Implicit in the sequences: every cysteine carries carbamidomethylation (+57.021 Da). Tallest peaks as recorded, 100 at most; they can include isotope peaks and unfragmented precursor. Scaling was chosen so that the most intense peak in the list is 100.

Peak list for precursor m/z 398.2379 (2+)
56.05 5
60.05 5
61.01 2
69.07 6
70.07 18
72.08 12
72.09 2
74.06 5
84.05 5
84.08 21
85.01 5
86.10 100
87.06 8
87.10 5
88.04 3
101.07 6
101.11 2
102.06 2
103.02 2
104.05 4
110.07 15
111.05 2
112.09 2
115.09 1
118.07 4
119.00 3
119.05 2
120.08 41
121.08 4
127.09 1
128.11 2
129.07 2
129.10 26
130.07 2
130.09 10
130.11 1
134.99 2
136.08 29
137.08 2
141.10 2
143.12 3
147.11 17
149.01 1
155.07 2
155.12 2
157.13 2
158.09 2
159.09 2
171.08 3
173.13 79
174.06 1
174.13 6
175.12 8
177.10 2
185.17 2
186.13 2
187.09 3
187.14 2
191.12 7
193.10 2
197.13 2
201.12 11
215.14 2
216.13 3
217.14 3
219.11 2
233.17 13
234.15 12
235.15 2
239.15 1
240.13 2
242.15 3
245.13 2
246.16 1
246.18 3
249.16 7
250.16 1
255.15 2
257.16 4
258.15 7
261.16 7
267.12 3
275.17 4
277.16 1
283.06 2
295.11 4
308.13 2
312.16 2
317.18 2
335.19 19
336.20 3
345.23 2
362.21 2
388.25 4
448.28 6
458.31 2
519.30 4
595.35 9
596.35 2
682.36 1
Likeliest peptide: SLFITSK
Estimated probability: 99%
Mods: none | Molecular formula: C37H62N8O11 | Theoretical neutral mass: 794.4538 Da | Precursor error: +9.3 ppm | Bonds covered: 5 of 6 | Precursor neutral mass: 794.461 Da
Assigned peaks:
- 147.11: y1
- 234.15: y2
- 335.19: y3
- 448.28: y4
- 595.35: y5
- 201.12: b2
- 129.10: y1-H2O
- 130.09: y1-NH3
- 216.13: y2-H2O
- 317.18: y3-H2O
- 60.05: a1
- 173.13: a2
- 187.14: internal IT-CO
- 197.13: internal IT-H2O
- 215.14: internal IT
- 233.17: internal LF-CO
- 261.16: internal LF
- 362.21: internal FIT
- 74.06: T immonium
- 84.08: K-NH3 immonium
- 86.10: L/I immonium
- 101.11: K immonium
- 120.08: F immonium
- 87.10: L/I immonium iso1
- 121.08: F immonium iso1
- 130.11: y1-H2O iso1
- 174.13: a2 iso1
- 235.15: y2 iso1
- 336.20: y3 iso1
- 596.35: y5 iso1

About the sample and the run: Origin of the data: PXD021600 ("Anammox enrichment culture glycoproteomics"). Species listed for the study: Candidatus Kuenenia stuttgartensis and Candidatus Brocadia sapporoensis. Conditions of this sample: material: enrichment culture biomass. The proteins had been digested by trypsin. How were the spectra acquired? On Q Exactive, using HCD.